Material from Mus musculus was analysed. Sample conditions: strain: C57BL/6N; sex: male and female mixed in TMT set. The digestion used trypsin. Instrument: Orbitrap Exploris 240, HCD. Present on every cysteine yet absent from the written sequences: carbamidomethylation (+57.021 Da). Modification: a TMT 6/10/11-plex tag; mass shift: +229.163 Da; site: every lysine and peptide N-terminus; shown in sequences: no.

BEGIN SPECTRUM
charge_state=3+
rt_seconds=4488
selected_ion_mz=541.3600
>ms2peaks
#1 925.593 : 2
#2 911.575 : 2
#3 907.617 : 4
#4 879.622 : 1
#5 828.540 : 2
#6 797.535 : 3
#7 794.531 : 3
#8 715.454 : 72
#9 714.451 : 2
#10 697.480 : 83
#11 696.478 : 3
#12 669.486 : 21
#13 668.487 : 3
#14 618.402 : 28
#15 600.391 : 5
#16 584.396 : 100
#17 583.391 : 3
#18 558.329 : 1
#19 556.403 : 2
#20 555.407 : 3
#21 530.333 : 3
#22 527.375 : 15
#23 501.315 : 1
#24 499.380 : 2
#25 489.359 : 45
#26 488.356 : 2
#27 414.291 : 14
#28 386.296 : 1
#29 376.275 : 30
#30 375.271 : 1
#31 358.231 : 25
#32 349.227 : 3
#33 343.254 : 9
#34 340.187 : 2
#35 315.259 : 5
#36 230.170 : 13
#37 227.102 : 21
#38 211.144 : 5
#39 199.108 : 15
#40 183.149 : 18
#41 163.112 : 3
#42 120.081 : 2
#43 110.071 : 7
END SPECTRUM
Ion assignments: 183.149 (internal-IP-CO); 199.108 (internal-PE-CO); 211.144 (internal-IP); 227.102 (internal-PE); 230.170 (cleaved tag); 315.259 (a1); 340.187 (internal-LPE); 343.254 (b1); 349.227 (y4-H2O++); 358.231 (y4++); 376.275 (y1); 386.296 (a2); 414.291 (b2); 489.359 (y2); 499.380 (a3); 527.375 (b3); 556.403 (a4); 584.396 (b4); 600.391 (y3-H2O); 618.402 (y3); 669.486 (a5); 697.480 (b5); 715.454 (y4); 794.531 (b6); 828.540 (y5); 879.622 (a7); 907.617 (b7); 925.593 (y6)
Hits:
1. IALGIPLPEIK, confident
Modified residues: only the fixed ones; Formula: C72[13C]8H138N14[15N]2O18; Calculated monoisotopic mass: 1621.0584 Da; Error: -0.1 ppm; Cleavages seen: 10 of 10; Protein match: Carbamoyl-phosphate synthase [ammonia], mitochondrial (Cps1, Q8C196); Organism: Mus musculus; Precursor neutral mass: 1621.058 Da